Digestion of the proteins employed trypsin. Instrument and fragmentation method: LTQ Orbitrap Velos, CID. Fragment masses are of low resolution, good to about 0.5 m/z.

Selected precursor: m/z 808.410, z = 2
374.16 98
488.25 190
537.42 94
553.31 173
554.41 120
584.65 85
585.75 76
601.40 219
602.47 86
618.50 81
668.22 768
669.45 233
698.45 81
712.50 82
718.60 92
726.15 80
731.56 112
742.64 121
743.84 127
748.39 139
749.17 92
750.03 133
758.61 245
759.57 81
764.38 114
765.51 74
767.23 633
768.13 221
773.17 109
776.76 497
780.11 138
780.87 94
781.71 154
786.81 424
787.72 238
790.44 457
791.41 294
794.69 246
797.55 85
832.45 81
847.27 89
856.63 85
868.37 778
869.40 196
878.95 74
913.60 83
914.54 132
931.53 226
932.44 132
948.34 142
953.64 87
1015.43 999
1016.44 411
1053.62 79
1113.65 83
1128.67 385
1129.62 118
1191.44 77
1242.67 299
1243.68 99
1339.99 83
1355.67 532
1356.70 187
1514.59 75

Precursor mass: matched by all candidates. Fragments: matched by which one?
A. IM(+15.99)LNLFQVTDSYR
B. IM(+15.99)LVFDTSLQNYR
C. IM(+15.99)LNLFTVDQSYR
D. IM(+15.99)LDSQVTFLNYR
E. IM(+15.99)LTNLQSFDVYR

Answer: C
Series b and y, matched ions: 10 for A, 4 for B, 14 for C, 4 for D and 5 for E.

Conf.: firm, 99%
Fragment annotation: y4 at 553.31; y5 +D at 668.22; y6 +V at 767.23; y7 +T at 868.37; y8 +F at 1015.43; y9 +L at 1128.67; y10 +N at 1242.67; y11 +L at 1355.67; b3 +IM(+15.99)L at 374.16; b4 +N at 488.25; b5 +L at 601.40; b6 +F at 748.39; b8 +TV at 948.34; b10 +DQ at 1191.44; b7-NH3 at 832.45; b8-NH3 at 931.53; b5 iso1 at 602.47; y6 iso1 at 768.13; y7 iso1 at 869.40; b8-NH3 iso1 at 932.44; y8 iso1 at 1016.44; y9 iso1 at 1129.62; y10 iso1 at 1243.68; y11 iso1 at 1356.70